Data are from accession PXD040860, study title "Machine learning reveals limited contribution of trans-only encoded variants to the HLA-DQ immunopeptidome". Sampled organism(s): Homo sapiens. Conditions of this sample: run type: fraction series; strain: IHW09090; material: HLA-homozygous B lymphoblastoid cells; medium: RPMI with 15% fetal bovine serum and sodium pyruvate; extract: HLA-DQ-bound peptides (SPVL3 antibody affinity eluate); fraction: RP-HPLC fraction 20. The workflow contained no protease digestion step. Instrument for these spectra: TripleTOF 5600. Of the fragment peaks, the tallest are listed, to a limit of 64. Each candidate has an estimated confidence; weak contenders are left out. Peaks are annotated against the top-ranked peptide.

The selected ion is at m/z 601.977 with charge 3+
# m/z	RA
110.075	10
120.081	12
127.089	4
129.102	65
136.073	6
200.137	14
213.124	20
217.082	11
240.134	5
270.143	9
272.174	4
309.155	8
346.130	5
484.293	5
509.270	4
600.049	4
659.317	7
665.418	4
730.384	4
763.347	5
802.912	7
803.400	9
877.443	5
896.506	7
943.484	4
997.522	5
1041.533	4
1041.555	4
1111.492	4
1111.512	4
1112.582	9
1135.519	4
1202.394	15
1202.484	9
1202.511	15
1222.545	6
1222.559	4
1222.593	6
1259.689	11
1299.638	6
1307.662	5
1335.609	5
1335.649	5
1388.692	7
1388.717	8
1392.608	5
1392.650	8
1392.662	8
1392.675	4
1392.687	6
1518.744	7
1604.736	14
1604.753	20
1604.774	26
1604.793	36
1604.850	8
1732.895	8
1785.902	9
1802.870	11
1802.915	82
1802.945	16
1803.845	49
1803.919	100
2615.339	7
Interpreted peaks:
Imm-F 120.081
b2 200.137
y2 213.124
y3 270.143
b7 763.347
y10 1041.555
y11 1112.582
y13 1388.692
y15 1604.774
y16 1732.895
Candidates:
#1 AKSEEFAVCRDGKIGPP - highly likely, 90%
Elemental formula: C78H126N22O25S
Monoisotopic mass: 1802.8985 Da
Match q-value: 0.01
Organism: Homo sapiens
Precursor neutral mass: 1802.909 Da
Stretches of unproven order: S3-E4, E5-F6, V8-I14